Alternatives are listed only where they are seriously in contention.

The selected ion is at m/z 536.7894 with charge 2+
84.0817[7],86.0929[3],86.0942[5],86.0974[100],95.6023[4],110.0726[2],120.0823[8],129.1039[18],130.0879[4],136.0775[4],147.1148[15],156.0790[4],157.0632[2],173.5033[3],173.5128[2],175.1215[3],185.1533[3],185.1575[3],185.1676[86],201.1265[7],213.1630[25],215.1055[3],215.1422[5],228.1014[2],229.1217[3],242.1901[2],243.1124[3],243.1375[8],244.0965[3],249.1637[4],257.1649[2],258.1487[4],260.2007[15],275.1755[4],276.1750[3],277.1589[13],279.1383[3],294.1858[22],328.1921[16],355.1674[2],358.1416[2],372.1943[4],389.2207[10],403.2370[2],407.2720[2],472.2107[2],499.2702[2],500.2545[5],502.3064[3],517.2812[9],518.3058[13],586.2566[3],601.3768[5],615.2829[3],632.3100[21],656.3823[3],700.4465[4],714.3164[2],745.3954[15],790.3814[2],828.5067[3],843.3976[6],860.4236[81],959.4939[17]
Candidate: IVDIDQNQK
Est. probability: 99%
Other candidates: none close
Elemental formula: C45H77N13O17
Monoisotopic mass: 1071.5560 Da
Intensity explained: 74%
Bonds covered: 8 of 8
Organism: Saccharomyces cerevisiae
Neutral mass: 1071.564 Da
Ions assigned: {"84.08": "K-NH3 immonium", "86.10": "L/I immonium", "129.10": "y1-H2O+", "130.09": "y1-NH3+", "147.11": "y1+", "185.17": "a2+", "201.13": "DI-CO internal", "213.16": "b2+", "215.11": "VD internal", "229.12": "DI internal", "243.11": "QN internal", "244.10": "DQ internal", "257.16": "y2-H2O+", "258.15": "y2-NH3+", "275.18": "y2+", "328.19": "b3+", "358.14": "DQN internal", "372.19": "y3-NH3+", "389.22": "y3+", "472.21": "DIDQ internal", "499.27": "y4-H2O+", "500.25": "y4-NH3+", "517.28": "y4+", "615.28": "y5-NH3+", "632.31": "y5+", "745.40": "y6+", "843.40": "y7-NH3+", "860.42": "y7+", "959.49": "y8+"}

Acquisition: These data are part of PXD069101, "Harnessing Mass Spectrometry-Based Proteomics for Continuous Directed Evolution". Source species: Saccharomyces cerevisiae. Recorded for this sample: method: nano C18 LC, Orbitrap Fusion DDA, label-free. Enzymatic digestion was performed using trypsin. Precursors were fragmented using HCD.